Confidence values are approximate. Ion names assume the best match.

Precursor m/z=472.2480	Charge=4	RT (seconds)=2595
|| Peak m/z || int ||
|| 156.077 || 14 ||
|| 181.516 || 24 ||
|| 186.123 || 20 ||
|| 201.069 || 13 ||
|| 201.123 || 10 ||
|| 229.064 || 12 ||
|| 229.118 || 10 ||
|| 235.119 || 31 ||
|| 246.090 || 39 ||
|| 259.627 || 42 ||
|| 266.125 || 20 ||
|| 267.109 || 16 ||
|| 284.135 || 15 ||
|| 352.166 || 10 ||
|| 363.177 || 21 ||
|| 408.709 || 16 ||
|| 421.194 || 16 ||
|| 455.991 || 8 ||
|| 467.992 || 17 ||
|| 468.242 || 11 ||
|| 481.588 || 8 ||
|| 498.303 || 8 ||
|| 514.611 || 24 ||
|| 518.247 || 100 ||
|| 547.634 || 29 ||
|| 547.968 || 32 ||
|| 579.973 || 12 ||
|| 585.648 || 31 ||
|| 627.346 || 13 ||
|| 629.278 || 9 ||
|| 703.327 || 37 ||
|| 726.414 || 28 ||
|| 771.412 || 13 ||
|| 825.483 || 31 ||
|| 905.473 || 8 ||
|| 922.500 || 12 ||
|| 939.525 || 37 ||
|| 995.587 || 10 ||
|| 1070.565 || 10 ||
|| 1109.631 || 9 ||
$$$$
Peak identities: y(1) +H at 156.077, y(2) +Q at 284.135, y(3) +H at 421.194, y(4) +P at 518.247, y(4)^2 at 259.627, y(6) +GQ at 703.327, y(6)^2 at 352.166, y(7)^2 +L at 408.709, y(12)^3 at 481.588, y(13)^2 +V at 771.412, y(13)^3 at 514.611, y(14)^3 +V at 547.634, y(15)^3 +N at 585.648, b(2) +MN at 246.090, b(9) at 1070.565, y(2)-18 at 266.125, y(2)-17 at 267.109, y(5)-17 at 629.278, b(2)-17 at 229.064, prec-17^4 at 467.992, LD-28 internal at 201.123, LD internal at 229.118, PH internal at 235.119, QPH internal at 363.177, VRLE internal at 498.303, prec-17^4+i at 468.242, y(14)^3+i at 547.968
Match: MNVVRLELDLGQPHQH (prob. 99%)
Modifications: none | Elemental formula: C81H132N26O24S | Calculated mass: 1884.9629 Da | Precursor error: +0.0 ppm | Share of listed intensity explained: 73% | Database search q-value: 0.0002 | Organism: Chlamydomonas reinhardtii | Observed mass: 1884.963 Da | Order not fixed by the main ion series: R5-D9, G11-Q12

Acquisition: Derived from Chlamydomonas reinhardtii. The peptides result from digestion with trypsin. Acquisition instrument: Orbitrap Eclipse.